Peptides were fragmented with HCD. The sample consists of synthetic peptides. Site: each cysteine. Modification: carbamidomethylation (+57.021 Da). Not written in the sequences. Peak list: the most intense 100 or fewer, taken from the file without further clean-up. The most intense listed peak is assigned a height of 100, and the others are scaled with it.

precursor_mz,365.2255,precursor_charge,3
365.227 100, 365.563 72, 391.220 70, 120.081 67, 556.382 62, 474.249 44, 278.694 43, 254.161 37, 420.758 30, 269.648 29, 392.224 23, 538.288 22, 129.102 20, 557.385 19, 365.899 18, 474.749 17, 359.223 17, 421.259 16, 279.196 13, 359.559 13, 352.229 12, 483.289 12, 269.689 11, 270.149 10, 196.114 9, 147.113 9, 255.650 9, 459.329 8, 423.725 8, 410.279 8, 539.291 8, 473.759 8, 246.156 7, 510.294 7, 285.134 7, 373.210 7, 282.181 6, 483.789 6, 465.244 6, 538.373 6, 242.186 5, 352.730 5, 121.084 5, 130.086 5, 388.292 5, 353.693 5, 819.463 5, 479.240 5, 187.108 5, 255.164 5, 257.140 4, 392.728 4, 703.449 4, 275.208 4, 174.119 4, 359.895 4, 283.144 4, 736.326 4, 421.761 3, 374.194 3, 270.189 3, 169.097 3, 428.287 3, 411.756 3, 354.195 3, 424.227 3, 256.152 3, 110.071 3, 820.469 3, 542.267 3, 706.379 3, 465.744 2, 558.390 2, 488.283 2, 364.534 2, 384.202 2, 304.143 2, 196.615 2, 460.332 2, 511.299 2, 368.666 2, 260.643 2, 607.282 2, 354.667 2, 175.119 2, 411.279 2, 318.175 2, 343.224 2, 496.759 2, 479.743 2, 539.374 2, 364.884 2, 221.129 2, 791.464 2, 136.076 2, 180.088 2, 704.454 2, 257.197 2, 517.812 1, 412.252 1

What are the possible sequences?
RPHFPALKK
Assignment confidence: very strong

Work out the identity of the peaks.
110.07 (immonium H) | 120.08 (immonium F) | 121.08 (immonium F 13C) | 129.10 (y(1)-H2O+) | 130.09 (y(1)-NH3+) | 147.11 (y(1)+) | 169.10 (internal PA) | 187.11 (b(3)-H2O++) | 196.11 (b(3)++) | 196.62 (b(3)++ 13C) | 242.19 (internal LK) | 254.16 (b(2)+) | 255.16 (b(2)+ 13C) | 257.14 (internal HF-CO) | 257.20 (y(2)-H2O+) | 260.64 (b(4)-H2O++) | 269.65 (b(4)++) | 270.15 (b(4)++ 13C) | 275.21 (y(2)+) | 278.69 (y(5)++) | 279.20 (y(5)++ 13C) | 282.18 (internal PAL) | 285.13 (internal HF) | 318.18 (b(5)++) | 352.23 (y(6)++) | 352.73 (y(6)++ 13C) | 353.69 (b(6)++) | 354.20 (b(6)++ 13C) | 359.22 (p-H2O+++) | 359.56 (p-H2O+++ 13C) | 359.90 (p-H2O+++ 13C2) | 365.23 (p+++) | 365.56 (p+++ 13C) | 365.90 (p+++ 13C2) | 373.21 (b(3)-H2O+) | 374.19 (b(3)-NH3+) | 388.29 (y(3)+) | 391.22 (b(3)+) | 392.22 (b(3)+ 13C) | 410.28 (internal PALK) | 411.28 (internal PALK 13C) | 420.76 (y(7)++) | 421.26 (y(7)++ 13C) | 421.76 (y(7)++ 13C2) | 459.33 (y(4)+) | 460.33 (y(4)+ 13C) | 479.24 (internal PHFP) | 510.29 (a(4)+) | 511.30 (a(4)+ 13C) | 538.29 (b(4)+) | 539.29 (b(4)+ 13C) | 556.38 (y(5)+) | 557.39 (y(5)+ 13C) | 558.39 (y(5)+ 13C2) | 703.45 (y(6)+) | 704.45 (y(6)+ 13C) | 706.38 (b(6)+) | 791.46 (a(7)+) | 819.46 (b(7)+) | 820.47 (b(7)+ 13C)

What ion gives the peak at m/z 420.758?
mz=420.758; ion=y(7)++; description=the last 7 residues (HFPALKK), charge 2+

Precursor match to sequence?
-0.9 ppm, based on a calculated m/z of 365.2258.

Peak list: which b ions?
b2, b3, b4, b5, b6 and b7.